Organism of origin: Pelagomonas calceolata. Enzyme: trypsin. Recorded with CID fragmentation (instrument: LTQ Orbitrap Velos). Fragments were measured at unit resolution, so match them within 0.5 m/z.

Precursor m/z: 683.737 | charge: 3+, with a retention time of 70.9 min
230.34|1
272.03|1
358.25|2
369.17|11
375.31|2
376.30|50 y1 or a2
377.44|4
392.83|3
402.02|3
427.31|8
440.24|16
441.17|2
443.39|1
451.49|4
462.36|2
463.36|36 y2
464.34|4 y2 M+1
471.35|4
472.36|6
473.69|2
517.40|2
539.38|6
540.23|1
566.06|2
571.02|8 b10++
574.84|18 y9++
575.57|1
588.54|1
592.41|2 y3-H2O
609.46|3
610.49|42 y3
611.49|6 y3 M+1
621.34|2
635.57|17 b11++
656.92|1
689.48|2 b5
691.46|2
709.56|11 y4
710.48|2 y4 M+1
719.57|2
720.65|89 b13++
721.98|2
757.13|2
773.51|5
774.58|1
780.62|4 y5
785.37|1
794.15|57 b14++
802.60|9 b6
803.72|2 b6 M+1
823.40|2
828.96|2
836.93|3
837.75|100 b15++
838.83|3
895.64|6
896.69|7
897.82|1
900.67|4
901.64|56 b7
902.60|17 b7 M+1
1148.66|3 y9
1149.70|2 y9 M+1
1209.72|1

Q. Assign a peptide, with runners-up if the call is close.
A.
* [TMT6plex]-SSIATLVPAAEAVFSK[TMT6plex]: 0.99

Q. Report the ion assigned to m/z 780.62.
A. What appears at m/z 780.62 is y5, namely the last 5 residues (AVFSK), charge 1+.

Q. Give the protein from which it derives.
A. Uncharacterized protein (PCAL00307_LOCUS6637, A0A7S4E5T7), residues 264 to 279.

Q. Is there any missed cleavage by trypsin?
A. Missed cleavages: none.